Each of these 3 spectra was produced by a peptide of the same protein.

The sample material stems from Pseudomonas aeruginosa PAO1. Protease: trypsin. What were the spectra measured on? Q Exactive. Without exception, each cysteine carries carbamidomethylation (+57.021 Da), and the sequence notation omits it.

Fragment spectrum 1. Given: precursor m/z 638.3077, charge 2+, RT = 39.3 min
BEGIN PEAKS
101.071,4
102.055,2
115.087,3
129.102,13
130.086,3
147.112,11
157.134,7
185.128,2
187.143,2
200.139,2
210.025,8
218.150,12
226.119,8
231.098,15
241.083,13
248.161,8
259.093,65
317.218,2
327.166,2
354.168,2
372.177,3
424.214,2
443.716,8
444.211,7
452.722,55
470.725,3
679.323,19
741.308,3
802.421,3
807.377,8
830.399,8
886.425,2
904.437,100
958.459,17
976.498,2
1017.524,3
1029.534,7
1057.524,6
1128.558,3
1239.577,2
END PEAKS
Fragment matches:
y1: 147.112
y2: 248.161
y6: 679.323
y7: 807.377
y8: 904.437
y8^2: 452.722
y9: 1017.524
b2: 259.093
b3: 372.177
y1-H2O: 129.102
y1-NH3: 130.086
y8-H2O: 886.425
y8-H2O^2: 443.716
y8-NH3^2: 444.211
y10-H2O: 1128.558
b2-H2O: 241.083
b3-H2O: 354.168
a1: 102.055
a2: 231.098
int. PQ: 226.119
int. PQT: 327.166
immonium Q: 101.071
What it could be:
#1 EEIPQTNSETK (almost certain)
Apparently also in the isolation window: TLSRDDAAQVAK (2+), giving y2 218.150, y3 317.218, b8 830.399, b9 958.459, b10 1057.524

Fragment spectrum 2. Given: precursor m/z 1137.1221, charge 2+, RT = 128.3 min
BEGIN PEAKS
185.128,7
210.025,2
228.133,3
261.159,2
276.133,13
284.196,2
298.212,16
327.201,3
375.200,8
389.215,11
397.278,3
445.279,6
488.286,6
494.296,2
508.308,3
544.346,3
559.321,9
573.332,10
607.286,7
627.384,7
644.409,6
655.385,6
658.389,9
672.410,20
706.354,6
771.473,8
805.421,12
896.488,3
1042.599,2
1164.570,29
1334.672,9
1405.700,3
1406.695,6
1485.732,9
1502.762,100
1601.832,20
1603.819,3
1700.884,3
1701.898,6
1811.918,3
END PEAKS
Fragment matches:
y5: 607.286
y6: 706.354
y7: 805.421
y10: 1164.570
y12: 1334.672
y13: 1405.700
y14: 1502.762
y15: 1601.832
y16: 1700.884
b2: 185.128
b3: 298.212
b4: 445.279
b5: 573.332
b6: 672.410
b7: 771.473
y14-NH3: 1485.732
y17-NH3: 1811.918
b6-NH3: 655.385
a6: 644.409
int. QV: 228.133
int. LF: 261.159
int. FQ: 276.133
int. QVV: 327.201
int. FQV: 375.200
int. LFQ: 389.215
int. LFQV: 488.286
What it could be:
#1 ALLFQVVPAGLPFDVVNQSMK (almost certain)

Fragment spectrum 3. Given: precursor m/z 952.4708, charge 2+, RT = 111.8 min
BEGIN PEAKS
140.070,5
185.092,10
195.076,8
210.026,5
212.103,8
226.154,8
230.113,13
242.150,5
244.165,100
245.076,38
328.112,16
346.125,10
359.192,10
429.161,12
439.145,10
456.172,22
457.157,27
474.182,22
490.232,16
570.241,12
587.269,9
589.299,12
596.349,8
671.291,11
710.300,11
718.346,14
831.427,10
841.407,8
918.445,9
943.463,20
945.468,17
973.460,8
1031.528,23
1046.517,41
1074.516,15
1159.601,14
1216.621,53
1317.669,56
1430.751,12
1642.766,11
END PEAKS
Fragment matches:
y2: 244.165
y3: 359.192
y4: 490.232
y5: 589.299
y6: 718.346
y7: 831.427
y8: 945.468
y9: 1046.517
y10: 1159.601
y11: 1216.621
y12: 1317.669
y13: 1430.751
b2: 230.113
b4: 474.182
b5: 587.269
y2-H2O: 226.154
b2-H2O: 212.103
b3-NH3: 328.112
b4-H2O: 456.172
b4-NH3: 457.157
b5-NH3: 570.241
b6-NH3: 671.291
b15-H2O: 1642.766
precursor-H2O^2: 943.463
int. DE: 245.076
int. TDE: 346.125
What it could be:
#1 QTDELTGLTNIEVMDPK (almost certain)

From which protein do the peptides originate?
DNA-directed RNA polymerase subunit beta' (rpoC, Q9HWC9).

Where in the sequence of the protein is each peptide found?
EEIPQTNSETK (203-213), ALLFQVVPAGLPFDVVNQSMK (577-597), QTDELTGLTNIEVMDPK (1049-1065).

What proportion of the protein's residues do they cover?
The protein has 1399 residues and they cover 49 of them (4%).